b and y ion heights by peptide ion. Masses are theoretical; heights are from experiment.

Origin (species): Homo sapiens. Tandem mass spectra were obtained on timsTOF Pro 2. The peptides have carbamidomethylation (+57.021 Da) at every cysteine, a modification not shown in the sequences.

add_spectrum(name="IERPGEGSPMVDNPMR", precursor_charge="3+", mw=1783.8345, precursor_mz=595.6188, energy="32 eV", mass_to_charge=np.array([370.190, 399.235, 403.212, 462.233, 480.225, 496.288, 517.255, 553.309, 632.282, 682.352, 731.350, 739.373, 826.405, 862.391, 959.444, 1046.476, 1054.499, 1268.594]), i=np.array([44, 26, 42, 60, 83, 19, 28, 27, 100, 28, 31, 29, 30, 32, 29, 23, 21, 28]), annotation=["b7^2", "b3", "y3", "b9^2", "y8^2", "b4", "y4", "b5", "y5", "b6", "y6", "b7", "b8", "y7", "y8", "y9", "b10", "b12"])

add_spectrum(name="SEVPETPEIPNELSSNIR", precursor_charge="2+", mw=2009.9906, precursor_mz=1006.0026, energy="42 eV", mass_to_charge=np.array([288.203, 316.150, 413.203, 542.246, 643.293, 932.480, 982.473, 1029.532, 1368.712, 1469.759]), i=np.array([90, 84, 100, 11, 65, 47, 94, 24, 65, 35]), annotation=["y2", "b3", "b4", "b5", "b6", "y8", "b9", "y9", "y12", "y13"])

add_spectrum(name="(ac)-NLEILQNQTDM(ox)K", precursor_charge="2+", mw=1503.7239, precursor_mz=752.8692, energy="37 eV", mass_to_charge=np.array([512.271, 625.356, 752.324, 753.414, 993.467, 995.516, 1106.551]), i=np.array([100, 84, 48, 47, 65, 34, 32]), annotation=["b4", "b5", "y6", "b6", "y8", "b8", "y9"])

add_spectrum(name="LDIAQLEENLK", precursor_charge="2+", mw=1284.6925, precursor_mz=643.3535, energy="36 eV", mass_to_charge=np.array([229.118, 342.202, 374.240, 413.239, 503.282, 541.298, 632.325, 654.382, 745.409, 873.468, 944.505, 1026.510, 1057.589, 1172.616]), i=np.array([92, 9, 74, 88, 66, 43, 74, 27, 100, 80, 59, 53, 76, 34]), annotation=["b2", "b3", "y3", "b4", "y4", "b5", "y5", "b6", "y6", "y7", "y8", "b9", "y9", "y10"])

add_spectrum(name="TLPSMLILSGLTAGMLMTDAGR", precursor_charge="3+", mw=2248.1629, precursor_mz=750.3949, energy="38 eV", mass_to_charge=np.array([399.224, 519.252, 562.265, 643.348, 650.293, 763.377, 951.439, 1013.570, 1022.476, 1123.523, 1126.654]), i=np.array([51, 38, 100, 39, 68, 45, 35, 30, 62, 48, 35]), annotation=["b4", "y5", "y11^2", "b6", "y6", "y7", "y9", "b10", "y10", "y11", "b11"])

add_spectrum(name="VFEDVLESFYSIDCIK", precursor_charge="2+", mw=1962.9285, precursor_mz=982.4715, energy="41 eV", mass_to_charge=np.array([376.187, 420.228, 491.214, 535.254, 590.282, 703.366, 735.371, 832.409, 898.434, 1045.502, 1066.509, 1132.534, 1229.573, 1261.577, 1374.661]), i=np.array([77, 78, 55, 72, 83, 48, 70, 45, 57, 15, 10, 26, 67, 98, 100]), annotation=["b3", "y3", "b4", "y4", "b5", "b6", "y6", "b7", "y7", "y8", "b9", "y9", "b10", "y10", "y11"])

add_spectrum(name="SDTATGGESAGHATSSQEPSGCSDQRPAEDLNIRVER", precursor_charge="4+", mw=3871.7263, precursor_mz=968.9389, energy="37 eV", mass_to_charge=np.array([304.114, 476.199, 507.788, 672.415, 719.284, 855.948, 1142.471]), i=np.array([100, 44, 56, 69, 50, 56, 66]), annotation=["b3", "b5", "y8^2", "y5", "b8", "y14^2", "b13"])

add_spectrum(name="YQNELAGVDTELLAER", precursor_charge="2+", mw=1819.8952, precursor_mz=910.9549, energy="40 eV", mass_to_charge=np.array([292.129, 375.199, 406.172, 488.283, 535.215, 601.367, 648.299, 719.336, 730.409, 776.357, 831.457, 875.426, 946.484, 1045.552, 1102.574, 1173.611, 1286.695, 1415.738, 1529.781]), i=np.array([87, 41, 69, 64, 83, 45, 47, 52, 43, 30, 58, 47, 100, 10, 7, 10, 25, 36, 8]), annotation=["b2", "y3", "b3", "y4", "b4", "y5", "b5", "b6", "y6", "b7", "y7", "b8", "y8", "y9", "y10", "y11", "y12", "y13", "y14"])